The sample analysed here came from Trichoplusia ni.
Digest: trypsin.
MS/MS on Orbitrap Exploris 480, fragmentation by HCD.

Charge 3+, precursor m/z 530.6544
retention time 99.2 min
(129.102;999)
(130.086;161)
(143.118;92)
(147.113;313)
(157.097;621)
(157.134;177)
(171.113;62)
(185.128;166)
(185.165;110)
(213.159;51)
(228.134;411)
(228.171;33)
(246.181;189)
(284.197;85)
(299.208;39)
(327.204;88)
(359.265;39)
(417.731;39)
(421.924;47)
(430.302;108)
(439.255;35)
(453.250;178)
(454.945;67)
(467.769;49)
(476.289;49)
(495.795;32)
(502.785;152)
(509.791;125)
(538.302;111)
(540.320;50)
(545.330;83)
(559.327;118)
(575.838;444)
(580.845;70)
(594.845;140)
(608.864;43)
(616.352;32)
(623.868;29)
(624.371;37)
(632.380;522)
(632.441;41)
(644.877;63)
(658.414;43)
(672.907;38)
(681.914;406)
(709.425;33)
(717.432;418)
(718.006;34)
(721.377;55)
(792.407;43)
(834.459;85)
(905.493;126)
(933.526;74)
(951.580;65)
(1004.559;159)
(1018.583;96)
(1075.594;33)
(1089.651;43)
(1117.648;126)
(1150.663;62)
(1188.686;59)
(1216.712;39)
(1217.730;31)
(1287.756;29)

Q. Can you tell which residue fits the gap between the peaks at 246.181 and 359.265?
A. Between the peaks lies a gap of 113.084, matching leucine or isoleucine (L/I), for which the residue mass is 113.084.

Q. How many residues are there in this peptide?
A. The peptide has 14 residues.

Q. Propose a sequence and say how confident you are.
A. (carb)-LAVIAQHRIDALVK
Confidence: probable
Could also be: none in contention

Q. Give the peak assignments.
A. {"129.102": "a1", "157.097": "b1", "632.380": "y11 2+", "575.838": "y10 2+", "717.432": "y13 2+", "228.134": "b2", "681.914": "y12 2+", "147.113": "y1", "246.181": "y2", "157.134": "internal-IA-CO", "185.128": "internal-IA", "130.086": "y1-NH3", "185.165": "internal-VI-CO", "430.302": "y4", "143.118": "internal-AV-CO", "327.204": "b3", "284.197": "internal-AVI", "545.330": "y5", "454.945": "y12 3+", "951.580": "y8", "1150.663": "y10", "171.113": "internal-AV", "213.159": "internal-VI", "540.320": "y9 2+", "476.289": "y8 2+", "421.924": "y11 3+", "658.414": "y6", "299.208": "a3", "359.265": "y3", "672.907": "y12-H2O 2+", "624.371": "y11-NH3 2+ iso1", "228.171": "y2-H2O", "616.352": "b11 2+", "623.868": "y11-NH3 2+"}